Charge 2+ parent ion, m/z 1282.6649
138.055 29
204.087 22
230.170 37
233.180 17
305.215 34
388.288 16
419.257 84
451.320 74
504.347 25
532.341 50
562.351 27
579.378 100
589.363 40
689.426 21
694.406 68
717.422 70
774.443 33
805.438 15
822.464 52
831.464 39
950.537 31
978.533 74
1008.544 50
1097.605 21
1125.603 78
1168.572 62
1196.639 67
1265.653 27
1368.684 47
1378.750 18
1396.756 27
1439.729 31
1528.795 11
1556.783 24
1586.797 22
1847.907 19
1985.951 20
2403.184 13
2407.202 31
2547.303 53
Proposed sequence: [TMTpro]-NLGQGGFFASLC[Carbamidomethyl]WQDQK[TMTpro]
Conf.: 0.99
Modifications: a TMTpro tag on the N-terminus, carbamidomethylation on C12 and a TMTpro tag on K17
Formula: C103[13C]14H176N26[15N]4O32S
Monoisotopic mass: 2563.3139 Da
Precursor mass error: +0.5 ppm
Backbone bonds with an ion: 15 of 16
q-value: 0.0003
Protein: Auxilin (Dnajc6, A0A8I6AMT9)
Organism: Rattus norvegicus
Measured neutral mass: 2563.315 Da
Order not fixed by the main ion series: S10-L11
Interpreted peaks:
- intact tag, 305.22
- b(1), 419.26
- y(1), 451.32
- a(2), 504.35
- b(2), 532.34
- y(2)-NH3, 562.35
- y(2), 579.38
- b(3), 589.36
- a(4), 689.43
- y(3), 694.41
- b(4), 717.42
- b(5), 774.44
- y(4)-NH3, 805.44
- y(4), 822.46
- b(6), 831.46
- a(7), 950.54
- b(7), 978.53
- y(5), 1008.54
- a(8), 1097.61
- b(8), 1125.60
- y(6), 1168.57
- b(9), 1196.64
- b(10)-H2O, 1265.65
- y(8), 1368.68
- b(11)-H2O, 1378.75
- b(11), 1396.76
- y(9), 1439.73
- a(12), 1528.80
- b(12), 1556.78
- y(10), 1586.80
- y(13), 1847.91
- b(15), 1985.95

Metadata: This one is from Rattus norvegicus. The sample: material: hippocampus; time: young adult (8 weeks old at start); tmt mix: ethanol gavage and water gavage rats; fraction: 15. Protease for the digest: trypsin. Mass spectrometer used: Q Exactive HF.